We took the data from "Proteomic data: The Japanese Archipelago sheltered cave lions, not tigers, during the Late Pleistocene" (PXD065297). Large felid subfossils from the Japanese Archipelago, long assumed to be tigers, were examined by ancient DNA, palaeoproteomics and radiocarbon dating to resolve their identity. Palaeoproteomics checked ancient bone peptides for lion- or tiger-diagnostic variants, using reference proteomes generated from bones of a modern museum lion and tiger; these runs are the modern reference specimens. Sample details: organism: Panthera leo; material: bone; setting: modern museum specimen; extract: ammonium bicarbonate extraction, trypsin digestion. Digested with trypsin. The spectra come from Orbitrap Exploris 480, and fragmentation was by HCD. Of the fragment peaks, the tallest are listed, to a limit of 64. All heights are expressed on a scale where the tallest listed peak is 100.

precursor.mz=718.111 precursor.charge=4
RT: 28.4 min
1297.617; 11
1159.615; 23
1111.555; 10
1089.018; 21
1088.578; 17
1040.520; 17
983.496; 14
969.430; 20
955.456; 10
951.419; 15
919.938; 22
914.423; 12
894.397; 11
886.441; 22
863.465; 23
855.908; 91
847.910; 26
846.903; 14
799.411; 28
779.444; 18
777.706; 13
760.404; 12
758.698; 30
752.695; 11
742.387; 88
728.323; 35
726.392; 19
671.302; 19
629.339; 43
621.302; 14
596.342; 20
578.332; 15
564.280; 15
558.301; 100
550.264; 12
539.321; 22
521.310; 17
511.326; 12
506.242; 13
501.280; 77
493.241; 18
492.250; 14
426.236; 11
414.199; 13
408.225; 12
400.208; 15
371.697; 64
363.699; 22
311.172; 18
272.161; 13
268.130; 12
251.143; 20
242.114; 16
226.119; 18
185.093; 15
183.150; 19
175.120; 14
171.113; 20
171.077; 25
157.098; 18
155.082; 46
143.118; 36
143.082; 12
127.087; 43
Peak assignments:
- 175.120: y1 +R
- 501.280: y5
- 251.143: y5++
- 558.301: y6 +G
- 629.339: y7 +A
- 742.387: y8 +P(+15.99)
- 371.697: y8++
- 799.411: y9 +G
- 400.208: y9++
- 886.441: y10 +S
- 983.496: y11 +P
- 492.250: y11++
- 1040.520: y12 +G
- 1111.555: y13 +A
- 1297.617: y15 +GE
- 855.908: y19++
- 919.938: y21++ +GA
- 955.456: y22++ +A
- 1089.018: y25++ +P(+15.99)GP
- 758.698: y26+++ +P
- 777.706: y27+++ +G
- 171.113: b2 +GL
- 272.161: b3 +T
- 426.236: b5 +GP
- 539.321: b6 +I
- 596.342: b7 +G
- 863.465: b10 +PP(+15.99)G
- 1088.578: b13 +PAG
- 1159.615: b14 +A
- 846.903: y19-H2O++
- 311.172: b4-H2O
- 408.225: b5-H2O
- 521.310: b6-H2O
- 578.332: b7-H2O
- 143.118: a2
- 511.326: a6
- 127.087: int. GP-CO
- 143.082: int. P(+15.99)G-CO
- 155.082: int. GP
- 157.098: int. AP(+15.99)-CO
- 171.077: int. P(+15.99)G
- 185.093: int. AP(+15.99)
- 226.119: int. GPA
- 242.114: int. GAP(+15.99)
- 268.130: int. GPP(+15.99)
- 414.199: int. P(+15.99)GDK
- 493.241: int. PP(+15.99)GPAG
Ranking:
  GLTGPIGPP(+15.99)GPAGAP(+15.99)GDKGEAGPSGP(+15.99)AGPTGAR, moderate, 70%
Measured neutral mass: 2868.415 Da